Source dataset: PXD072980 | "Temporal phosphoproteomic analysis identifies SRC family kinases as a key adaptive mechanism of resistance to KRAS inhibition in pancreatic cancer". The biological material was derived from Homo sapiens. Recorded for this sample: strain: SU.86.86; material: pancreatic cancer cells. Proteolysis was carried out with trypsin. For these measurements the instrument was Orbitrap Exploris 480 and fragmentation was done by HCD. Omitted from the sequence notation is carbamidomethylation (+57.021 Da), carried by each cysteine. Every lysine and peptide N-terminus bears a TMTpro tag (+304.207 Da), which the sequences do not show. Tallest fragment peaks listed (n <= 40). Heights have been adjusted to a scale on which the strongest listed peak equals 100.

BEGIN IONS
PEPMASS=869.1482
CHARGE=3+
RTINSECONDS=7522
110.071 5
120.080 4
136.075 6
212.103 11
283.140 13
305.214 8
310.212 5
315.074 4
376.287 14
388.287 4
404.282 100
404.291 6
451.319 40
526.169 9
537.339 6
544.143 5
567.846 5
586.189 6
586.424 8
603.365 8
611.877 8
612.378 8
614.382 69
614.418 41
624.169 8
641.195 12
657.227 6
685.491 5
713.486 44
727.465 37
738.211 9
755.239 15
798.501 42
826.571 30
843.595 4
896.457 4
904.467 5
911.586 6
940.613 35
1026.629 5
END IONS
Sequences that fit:
1) VPIVINPNAY[Phospho]DNLAIYK (99%)
Chemical formula: C106[13C]14H192N23[15N]4O34P; Calculated monoisotopic mass: 2604.4214 Da; Error: +0.5 ppm; Matched intensity: 86%; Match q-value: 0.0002; Protein: Inactive tyrosine-protein kinase PEAK1 (PEAK1, Q9H792); Location: 626-642; Measured neutral mass: 2604.423 Da
Interpreted peaks:
451.32 → y1
614.38 → y2
727.47 → y3
798.50 → y4
911.59 → y5
404.28 → b1
614.42 → b3
713.49 → b4
826.57 → b5
940.61 → b6
376.29 → a1
586.42 → a3
685.49 → a4
212.10 → internal-NP
283.14 → internal-PNA
310.21 → internal-PIV
315.07 → internal-AY[Phospho]
526.17 → internal-PNAY[Phospho]
537.34 → internal-PIVIN
544.14 → internal-NAY[Phospho]D
586.19 → internal-Y[Phospho]DNL
641.20 → internal-PNAY[Phospho]D
755.24 → internal-PNAY[Phospho]DN
136.08 → Imm-Y
305.21 → tag ion